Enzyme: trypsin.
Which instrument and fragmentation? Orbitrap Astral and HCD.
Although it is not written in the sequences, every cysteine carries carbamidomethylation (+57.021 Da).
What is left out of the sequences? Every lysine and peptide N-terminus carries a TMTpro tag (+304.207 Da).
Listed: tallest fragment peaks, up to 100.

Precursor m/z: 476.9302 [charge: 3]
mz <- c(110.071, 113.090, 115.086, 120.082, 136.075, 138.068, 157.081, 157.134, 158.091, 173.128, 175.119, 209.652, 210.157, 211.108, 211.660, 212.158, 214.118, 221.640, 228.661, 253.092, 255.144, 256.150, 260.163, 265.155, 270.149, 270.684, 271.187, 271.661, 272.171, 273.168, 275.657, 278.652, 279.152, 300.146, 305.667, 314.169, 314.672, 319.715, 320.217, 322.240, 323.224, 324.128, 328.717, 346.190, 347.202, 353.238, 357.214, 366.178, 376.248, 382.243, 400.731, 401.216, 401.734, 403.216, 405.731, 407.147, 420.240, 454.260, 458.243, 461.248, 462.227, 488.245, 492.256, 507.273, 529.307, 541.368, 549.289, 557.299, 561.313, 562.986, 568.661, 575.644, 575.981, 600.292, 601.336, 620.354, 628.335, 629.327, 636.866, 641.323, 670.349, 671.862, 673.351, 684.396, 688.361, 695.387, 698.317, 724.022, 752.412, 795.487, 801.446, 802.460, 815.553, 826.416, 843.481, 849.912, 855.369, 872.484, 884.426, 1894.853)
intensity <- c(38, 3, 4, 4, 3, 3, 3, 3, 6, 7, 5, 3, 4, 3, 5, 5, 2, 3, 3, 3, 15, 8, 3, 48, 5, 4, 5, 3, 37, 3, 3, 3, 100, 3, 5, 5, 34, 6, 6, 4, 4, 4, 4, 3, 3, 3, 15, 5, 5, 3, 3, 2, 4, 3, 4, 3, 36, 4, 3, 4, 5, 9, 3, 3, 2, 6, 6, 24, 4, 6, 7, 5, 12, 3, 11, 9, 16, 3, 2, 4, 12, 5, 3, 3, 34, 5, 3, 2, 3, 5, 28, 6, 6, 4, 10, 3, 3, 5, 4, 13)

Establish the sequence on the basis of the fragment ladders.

For the precursor at m/z 476.9302 in charge state 3+, the neutral mass is 1427.769 Da.

y ions in order from the C-terminus, measured from water plus a proton (19.018):
y1 175.119: +156.101 = R
y2 272.171: +97.052 = P
y3 401.216: +129.045 = E
y4 488.245: +87.029 = S
y5 601.336: +113.091 = L/I
y6 688.361: +87.025 = S
y7 801.446: +113.085 = L/I
y8 872.484: +71.038 = A
From: last y ion; to: whole peptide (MH+); difference: 556.29 = possibly D + H, after taking off the terminal +304.21

b series, reading in from the N-terminus, initial value a proton (1.007):
b1 420.240: +419.233 = D with the terminal +304.21
b2 557.299: +137.059 = H
b3 628.335: +71.036 = A

Matched peptide: DHAISLSEPR. Calculated mass: 1427.769 Da. The steps do not tell L from I, so the letters chosen there are not shown by the ladders.

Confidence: 99%
Peak assignments: 110.071 is imm(H); 158.091 is y1-NH3; 175.119 is y1; 255.144 is y2-NH3; 270.149 is b2-H2O^2; 272.171 is y2; 279.152 is b2^2; 305.667 is b3-H2O^2; 314.672 is b3^2; 401.216 is y3; 420.240 is b1; 488.245 is y4; 529.307 is a2; 557.299 is b2; 601.336 is y5; 628.335 is b3; 670.349 is y6-H2O; 688.361 is y6; 801.446 is y7; 872.484 is y8